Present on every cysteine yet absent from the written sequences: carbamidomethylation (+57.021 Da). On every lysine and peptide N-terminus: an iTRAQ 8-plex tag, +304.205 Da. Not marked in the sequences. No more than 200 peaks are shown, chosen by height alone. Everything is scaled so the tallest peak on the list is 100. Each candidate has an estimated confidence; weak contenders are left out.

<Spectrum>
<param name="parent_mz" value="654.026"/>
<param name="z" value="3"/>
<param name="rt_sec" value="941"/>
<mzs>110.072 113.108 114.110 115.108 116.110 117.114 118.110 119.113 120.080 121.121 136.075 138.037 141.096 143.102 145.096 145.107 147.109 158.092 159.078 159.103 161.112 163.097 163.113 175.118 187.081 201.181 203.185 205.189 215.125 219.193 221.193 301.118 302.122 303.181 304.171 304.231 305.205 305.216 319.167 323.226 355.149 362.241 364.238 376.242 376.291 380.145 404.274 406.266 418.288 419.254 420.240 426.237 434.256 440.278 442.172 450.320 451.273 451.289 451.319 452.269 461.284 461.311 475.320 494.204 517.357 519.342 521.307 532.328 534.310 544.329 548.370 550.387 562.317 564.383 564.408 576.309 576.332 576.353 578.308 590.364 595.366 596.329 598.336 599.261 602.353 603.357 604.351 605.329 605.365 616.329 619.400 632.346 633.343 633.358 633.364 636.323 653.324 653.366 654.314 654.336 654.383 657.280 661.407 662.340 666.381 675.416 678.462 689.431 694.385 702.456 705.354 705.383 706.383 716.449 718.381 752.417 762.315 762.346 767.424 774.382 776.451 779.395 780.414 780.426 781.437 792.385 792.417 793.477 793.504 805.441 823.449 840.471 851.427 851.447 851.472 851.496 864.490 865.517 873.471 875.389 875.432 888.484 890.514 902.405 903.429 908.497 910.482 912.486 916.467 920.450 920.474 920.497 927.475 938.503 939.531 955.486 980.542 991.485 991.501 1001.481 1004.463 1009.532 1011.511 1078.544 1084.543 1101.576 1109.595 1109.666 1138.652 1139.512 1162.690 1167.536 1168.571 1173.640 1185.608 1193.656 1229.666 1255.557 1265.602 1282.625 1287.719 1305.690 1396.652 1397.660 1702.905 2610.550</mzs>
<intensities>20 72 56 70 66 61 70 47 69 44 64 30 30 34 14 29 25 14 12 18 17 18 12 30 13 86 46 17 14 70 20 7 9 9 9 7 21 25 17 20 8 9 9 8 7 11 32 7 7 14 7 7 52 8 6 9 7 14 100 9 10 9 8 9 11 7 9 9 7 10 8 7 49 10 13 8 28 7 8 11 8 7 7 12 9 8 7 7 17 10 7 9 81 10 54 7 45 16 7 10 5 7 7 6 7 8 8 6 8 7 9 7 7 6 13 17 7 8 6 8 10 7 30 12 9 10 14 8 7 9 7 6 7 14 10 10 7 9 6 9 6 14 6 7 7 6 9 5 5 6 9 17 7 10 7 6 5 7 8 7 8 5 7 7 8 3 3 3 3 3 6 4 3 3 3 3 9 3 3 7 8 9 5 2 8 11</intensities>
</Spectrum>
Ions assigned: 451.319 y1 +K | 564.408 y2 +I | 678.462 y3 +N | 793.477 y4 +D | 1109.595 y8 | 434.256 b1 +E | 562.317 b2 +Q | 633.358 b3 +A | 780.414 b4 +F | 851.447 b5 +A | 938.503 b6 +S | 1009.532 b7 +A | 1282.625 b10 +SAD | 1396.652 b11 +N | 776.451 y4-17 | 616.329 b3-17 | 920.474 b6-18 | 991.501 b7-18 | 1078.544 b8-18 | 1265.602 b10-17 | 406.266 a1 | 605.365 a3 | 980.542 p^2 | 305.216 intact tag | 113.108 reporter ion | 114.110 reporter ion | 115.108 reporter ion | 116.110 reporter ion | 117.114 reporter ion | 118.110 reporter ion | 119.113 reporter ion | 121.121 reporter ion | 1397.660 b11+i
Likeliest peptide: EQAFASASADNIK - 0.99
Modified residues: only the fixed ones; Molecular formula: C71[13C]14H138N22[15N]2O28; Explained intensity: 32%; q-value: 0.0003; Order taken from the database: S8-A9

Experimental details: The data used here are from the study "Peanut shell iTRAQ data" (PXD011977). The sample originates from Arachis hypogaea. Conditions of this sample: run type: fraction series; material: shell; extract: high-pH reversed-phase peptide fraction; itraq channels: mixed treatment conditions. Digestion: trypsin. MS/MS acquired on TripleTOF 5600.